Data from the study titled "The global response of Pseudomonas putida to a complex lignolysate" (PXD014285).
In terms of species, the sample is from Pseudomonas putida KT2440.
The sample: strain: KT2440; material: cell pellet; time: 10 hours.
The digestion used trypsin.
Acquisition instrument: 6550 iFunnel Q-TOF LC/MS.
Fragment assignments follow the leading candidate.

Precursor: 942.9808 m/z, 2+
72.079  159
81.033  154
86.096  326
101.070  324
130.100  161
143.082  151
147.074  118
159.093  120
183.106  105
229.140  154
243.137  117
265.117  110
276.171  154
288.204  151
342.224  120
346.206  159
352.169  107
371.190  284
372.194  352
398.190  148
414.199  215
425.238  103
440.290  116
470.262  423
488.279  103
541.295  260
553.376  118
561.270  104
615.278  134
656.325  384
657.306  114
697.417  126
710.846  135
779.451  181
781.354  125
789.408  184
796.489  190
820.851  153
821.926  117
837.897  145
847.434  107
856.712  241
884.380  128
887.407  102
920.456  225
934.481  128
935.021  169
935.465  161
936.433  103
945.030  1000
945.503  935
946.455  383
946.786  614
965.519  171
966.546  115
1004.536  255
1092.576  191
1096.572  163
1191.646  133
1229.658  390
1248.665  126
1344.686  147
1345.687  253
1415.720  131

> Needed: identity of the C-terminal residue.
Arginine, written R.

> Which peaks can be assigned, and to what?
288.204 (y2), 488.279 (y4), 789.408 (y7), 920.456 (y8), 1229.658 (y11), 1344.686 (y12), 1415.720 (y13), 821.926 (y15++), 243.137 (b2), 371.190 (b3), 470.262 (b4), 541.295 (b5), 656.325 (b6), 965.519 (b9), 1096.572 (b10), 934.481 (precursor-NH3++), 414.199 (int QVAD), 425.238 (int DPLV), 72.079 (V immonium), 86.096 (L/I immonium), 101.070 (Q immonium)

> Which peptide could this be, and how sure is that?
LEQVADPLVMATEAELR (confidence 99%)

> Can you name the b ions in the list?
b2, b3, b4, b5, b6, b9 and b10.

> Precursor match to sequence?
The calculated m/z equals 942.9904; accordingly, the error equals -10.2 ppm.